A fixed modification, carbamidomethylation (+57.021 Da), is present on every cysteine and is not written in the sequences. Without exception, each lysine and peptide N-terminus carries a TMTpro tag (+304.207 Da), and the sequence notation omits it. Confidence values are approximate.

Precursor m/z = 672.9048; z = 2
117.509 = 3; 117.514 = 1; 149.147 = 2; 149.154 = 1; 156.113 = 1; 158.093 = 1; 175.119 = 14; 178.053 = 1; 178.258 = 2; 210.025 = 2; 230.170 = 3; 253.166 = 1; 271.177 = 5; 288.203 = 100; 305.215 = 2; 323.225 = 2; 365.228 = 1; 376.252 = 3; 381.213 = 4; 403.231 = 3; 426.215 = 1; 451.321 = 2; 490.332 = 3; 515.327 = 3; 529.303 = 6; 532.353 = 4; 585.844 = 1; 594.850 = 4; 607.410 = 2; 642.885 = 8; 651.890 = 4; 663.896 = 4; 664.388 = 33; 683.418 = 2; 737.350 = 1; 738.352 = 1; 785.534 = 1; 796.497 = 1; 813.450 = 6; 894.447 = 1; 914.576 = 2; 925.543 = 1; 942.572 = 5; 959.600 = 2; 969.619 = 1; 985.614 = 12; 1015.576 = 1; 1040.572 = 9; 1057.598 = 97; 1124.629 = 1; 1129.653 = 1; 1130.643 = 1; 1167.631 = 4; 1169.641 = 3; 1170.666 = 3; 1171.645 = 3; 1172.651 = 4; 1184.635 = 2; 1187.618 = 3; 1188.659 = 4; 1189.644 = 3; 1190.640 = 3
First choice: ARPALEDLR
P(correct): 90%
Mods: only the fixed ones | Formula: C52[13C]7H102N16[15N]2O17 | Monoisotopic mass: 1343.7846 Da | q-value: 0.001 | Protein's organism: Mus musculus | Observed mass: 1343.795 Da | Stretches of unproven order: P3-E6
Fragment annotation:
- 158.093: y1-NH3
- 175.119: y1
- 271.177: y2-NH3
- 288.203: y2
- 305.215: whole tag
- 376.252: b1
- 403.231: y3
- 515.327: b2-NH3
- 529.303: b7^2
- 532.353: b2
- 585.844: b8^2
- 663.896: precursor-H2O^2
- 664.388: precursor-NH3^2
- 683.418: b4-NH3
- 796.497: b5-NH3
- 813.450: y7
- 914.576: a6
- 925.543: b6-NH3
- 942.572: b6
- 1040.572: b7-NH3
- 1057.598: b7

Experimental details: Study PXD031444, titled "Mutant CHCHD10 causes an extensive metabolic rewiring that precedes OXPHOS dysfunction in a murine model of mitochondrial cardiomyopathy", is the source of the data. Origin (species): Mus musculus. For digestion, trypsin was used. The mass spectrometer used was Orbitrap Fusion Lumos, with HCD as the fragmentation method.